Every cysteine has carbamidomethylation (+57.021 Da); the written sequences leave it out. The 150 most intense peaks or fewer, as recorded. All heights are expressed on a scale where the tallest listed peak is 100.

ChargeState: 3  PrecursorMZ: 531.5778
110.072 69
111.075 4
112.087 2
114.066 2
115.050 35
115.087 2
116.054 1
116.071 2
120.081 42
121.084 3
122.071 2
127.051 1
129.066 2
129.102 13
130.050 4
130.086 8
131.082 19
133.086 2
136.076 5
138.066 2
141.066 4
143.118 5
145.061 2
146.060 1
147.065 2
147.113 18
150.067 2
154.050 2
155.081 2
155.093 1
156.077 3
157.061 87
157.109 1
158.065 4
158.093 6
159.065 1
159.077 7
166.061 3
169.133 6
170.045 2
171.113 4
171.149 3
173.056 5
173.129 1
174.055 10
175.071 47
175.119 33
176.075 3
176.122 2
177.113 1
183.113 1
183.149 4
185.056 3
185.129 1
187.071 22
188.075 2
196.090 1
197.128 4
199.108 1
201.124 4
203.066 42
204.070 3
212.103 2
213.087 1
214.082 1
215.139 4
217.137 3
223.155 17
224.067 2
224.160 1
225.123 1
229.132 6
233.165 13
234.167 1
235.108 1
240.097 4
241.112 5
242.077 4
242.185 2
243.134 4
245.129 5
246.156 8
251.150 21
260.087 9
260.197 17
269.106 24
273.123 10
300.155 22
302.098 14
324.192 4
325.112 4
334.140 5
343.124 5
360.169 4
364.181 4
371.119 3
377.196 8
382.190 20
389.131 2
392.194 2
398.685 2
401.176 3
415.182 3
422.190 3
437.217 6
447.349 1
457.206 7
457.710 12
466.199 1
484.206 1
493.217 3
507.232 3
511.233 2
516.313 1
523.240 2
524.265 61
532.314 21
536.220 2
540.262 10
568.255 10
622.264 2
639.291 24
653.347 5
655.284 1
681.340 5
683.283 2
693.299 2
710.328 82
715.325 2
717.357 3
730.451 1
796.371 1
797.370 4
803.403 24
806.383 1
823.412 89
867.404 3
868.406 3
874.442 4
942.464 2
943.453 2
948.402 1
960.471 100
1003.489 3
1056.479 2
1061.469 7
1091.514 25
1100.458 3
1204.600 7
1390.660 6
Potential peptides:
* SDGELMHLADFMAR [99%]
Calculated mass: 1591.7123 Da
Share of listed intensity explained: 64%
Backbone bonds with an ion: 12 of 13
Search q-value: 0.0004
Residues the ladder does not order: S1-D2
Fragment annotation: 110.072 = H immonium, 111.075 = H immonium isotope, 112.087 = R-17 immonium, 120.081 = F immonium, 121.084 = F immonium isotope, 145.061 = int. DG-28, 157.109 = y1-18, 158.093 = y1-17, 159.077 = int. GE-28, 173.056 = int. DG, 175.071 = a2, 175.119 = y1, 176.075 = a2 isotope, 176.122 = y1 isotope, 185.056 = b2-18, 185.129 = int. LA, 187.071 = int. GE, 188.075 = int. GE isotope, 203.066 = b2, 204.070 = b2 isotope, 215.139 = int. EL-28, 223.155 = int. HL-28, 224.160 = int. HL-28 isotope, 225.123 = int. EL-18, 229.132 = y2-17, 241.112 = int. MH-28, 242.077 = b3-18, 243.134 = int. EL, 246.156 = y2, 251.150 = int. HL, 260.087 = b3, 269.106 = int. MH, 300.155 = int. GEL, 302.098 = int. DGE, 334.140 = int. ADF, 360.169 = y3-17, 371.119 = b4-18, 377.196 = y3, 382.190 = int. LMH, 389.131 = b4, 415.182 = int. DGEL, 437.217 = int. HLAD, 484.206 = b5-18, 511.233 = int. ELMH, 524.265 = y4, 622.264 = y5-17, 639.291 = y5, 693.299 = y6-17, 710.328 = y6, 806.383 = y7-17, 823.412 = y7, 942.464 = y8-18, 943.453 = y8-17, 960.471 = y8, 1091.514 = y9, 1204.600 = y10, 1390.660 = y12

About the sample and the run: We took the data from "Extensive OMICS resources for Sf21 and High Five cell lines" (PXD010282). Species listed for the study: Spodoptera frugiperda and Trichoplusia ni. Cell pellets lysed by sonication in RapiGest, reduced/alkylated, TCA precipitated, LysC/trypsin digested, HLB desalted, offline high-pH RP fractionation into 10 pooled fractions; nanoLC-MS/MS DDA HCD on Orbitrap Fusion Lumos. Protein cleavage by trypsin. Fragment m/z values are singly charged equivalents where a charge could be assigned, and as recorded otherwise.